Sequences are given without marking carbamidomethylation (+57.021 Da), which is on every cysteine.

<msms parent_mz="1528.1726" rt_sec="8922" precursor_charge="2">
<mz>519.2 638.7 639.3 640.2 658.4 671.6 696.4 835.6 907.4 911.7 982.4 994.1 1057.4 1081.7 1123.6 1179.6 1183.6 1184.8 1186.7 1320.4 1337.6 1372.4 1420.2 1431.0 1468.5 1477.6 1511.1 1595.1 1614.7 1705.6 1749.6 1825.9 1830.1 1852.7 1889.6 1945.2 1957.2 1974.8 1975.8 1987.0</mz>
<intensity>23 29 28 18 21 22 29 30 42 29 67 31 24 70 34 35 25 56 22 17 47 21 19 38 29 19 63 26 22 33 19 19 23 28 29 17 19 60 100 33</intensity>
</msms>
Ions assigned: [(519.2, "y4"), (1477.6, "y12"), (1705.6, "y14"), (1974.8, "y17"), (639.3, "b5"), (982.4, "b8"), (1081.7, "b9")]
What it could be:
1. [-17.0265]-QPEDWLDDVPGDDIEDEDDEIIWVSK, 0.60
Neutral mass: 3054.331 Da

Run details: Organism of origin: Escherichia coli. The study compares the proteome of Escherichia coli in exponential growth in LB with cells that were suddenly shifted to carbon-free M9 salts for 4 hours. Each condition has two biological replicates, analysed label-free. The sample: material: cells. The protease used was trypsin. Tandem mass spectra were obtained on LTQ Orbitrap Elite by means of CID fragmentation. The fragment scans are low resolution (about ±0.5 m/z).